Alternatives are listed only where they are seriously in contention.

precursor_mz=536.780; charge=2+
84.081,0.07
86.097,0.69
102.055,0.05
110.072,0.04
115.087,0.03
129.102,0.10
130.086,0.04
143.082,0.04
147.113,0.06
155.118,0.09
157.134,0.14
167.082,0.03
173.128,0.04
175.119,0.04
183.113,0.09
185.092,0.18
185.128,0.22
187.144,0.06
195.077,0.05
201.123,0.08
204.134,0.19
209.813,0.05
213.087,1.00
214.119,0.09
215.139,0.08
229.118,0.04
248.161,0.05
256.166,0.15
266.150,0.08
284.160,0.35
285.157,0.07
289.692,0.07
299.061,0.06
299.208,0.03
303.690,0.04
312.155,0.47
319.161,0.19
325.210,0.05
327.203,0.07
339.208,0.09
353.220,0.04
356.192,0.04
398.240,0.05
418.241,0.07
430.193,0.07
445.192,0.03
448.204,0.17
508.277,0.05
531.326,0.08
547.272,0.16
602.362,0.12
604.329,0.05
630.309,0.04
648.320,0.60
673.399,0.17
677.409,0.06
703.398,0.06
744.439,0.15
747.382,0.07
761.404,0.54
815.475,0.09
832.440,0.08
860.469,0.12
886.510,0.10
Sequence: [+26.0157]-EGVITVEDGK, 90%
Share of listed intensity explained: 67%
Bond coverage: 8 of 9
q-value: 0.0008
Protein: Chaperonin GroEL (groEL, Q0KDR7)
Residues: 172-181
Taxon: Cupriavidus necator
Observed mass: 1071.545 Da
Order not fixed by the main ion series: E1-G2
Peak identities:
- immonium K-NH3, 84.081
- immonium L/I, 86.097
- immonium E, 102.055
- y(1)-H2O, 129.102
- y(1)-NH3, 130.086
- y(1), 147.113
- int(TV-CO), 173.128
- int(TV-H2O), 183.113
- a(2), 185.092
- int(IT-CO), 187.144
- b(2)-H2O, 195.077
- int(TV), 201.123
- y(2), 204.134
- b(2), 213.087
- int(IT), 215.139
- int(VE), 229.118
- a(3), 284.160
- b(3), 312.155
- y(3), 319.161
- y(4)-H2O, 430.193
- int(TVED), 445.192
- y(4), 448.204
- b(5)-H2O, 508.277
- y(5), 547.272
- y(6)-H2O, 630.309
- y(6), 648.320
- y(7), 761.404
- y(8), 860.469

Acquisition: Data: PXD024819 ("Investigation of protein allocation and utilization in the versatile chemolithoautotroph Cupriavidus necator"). Origin (species): Cupriavidus necator H16. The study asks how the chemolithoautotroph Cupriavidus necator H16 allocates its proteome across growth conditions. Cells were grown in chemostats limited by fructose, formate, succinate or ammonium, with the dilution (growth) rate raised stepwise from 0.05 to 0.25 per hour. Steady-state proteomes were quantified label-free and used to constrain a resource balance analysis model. The sample: strain: H16 (DSM 428); genome: GCA_000009285.2; material: whole cells; setting: chemostat steady state; medium: minimal medium, ammonium limitation (fructose carbon source); dilution rate: 0.20 per hour. Cleavage enzyme: trypsin. The mass spectrometer used was Q Exactive HF, with HCD as the fragmentation method.